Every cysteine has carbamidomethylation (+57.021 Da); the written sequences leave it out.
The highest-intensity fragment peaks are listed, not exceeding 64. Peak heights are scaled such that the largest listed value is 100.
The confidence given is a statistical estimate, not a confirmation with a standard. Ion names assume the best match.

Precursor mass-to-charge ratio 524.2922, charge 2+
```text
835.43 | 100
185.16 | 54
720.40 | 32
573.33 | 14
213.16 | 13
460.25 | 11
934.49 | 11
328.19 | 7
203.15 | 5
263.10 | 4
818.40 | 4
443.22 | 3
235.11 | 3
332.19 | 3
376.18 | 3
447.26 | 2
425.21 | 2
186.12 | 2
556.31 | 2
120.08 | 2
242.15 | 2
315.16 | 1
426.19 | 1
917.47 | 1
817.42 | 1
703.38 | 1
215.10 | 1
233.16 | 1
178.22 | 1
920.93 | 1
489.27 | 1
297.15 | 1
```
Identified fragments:
- 203.15: y1
- 332.19: y2
- 460.25: y3
- 573.33: y4
- 720.40: y5
- 835.43: y6
- 934.49: y7
- 213.16: b2
- 328.19: b3
- 186.12: y1-NH3
- 315.16: y2-NH3
- 443.22: y3-NH3
- 556.31: y4-NH3
- 703.38: y5-NH3
- 817.42: y6-H2O
- 818.40: y6-NH3
- 917.47: y7-NH3
- 185.16: a2
- 215.10: int VD
- 235.11: int DF-CO
- 242.15: int IQ
- 263.10: int DF
- 376.18: int DFI
- 120.08: immonium F
Ranking: {"LVDFIQER[Dimethyl]": "90%"}
PTMs: dimethylation on R8
Precursor mass error: -5.9 ppm
Explained intensity: 96%
Backbone bonds with an ion: 7 of 7
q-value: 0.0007
Species: Flavobacterium johnsoniae
Precursor neutral mass: 1046.570 Da
Stretches of unproven order: none

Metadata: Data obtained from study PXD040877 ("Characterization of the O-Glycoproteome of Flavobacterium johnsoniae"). The biological source of the sample is Flavobacterium johnsoniae UW101. Recorded for this sample: strain: UW101; material: soluble fraction; extract: SDS-PAGE gel bands, trypsin digest. The protein sample was treated with trypsin for digestion. Instrument = Orbitrap Fusion Lumos.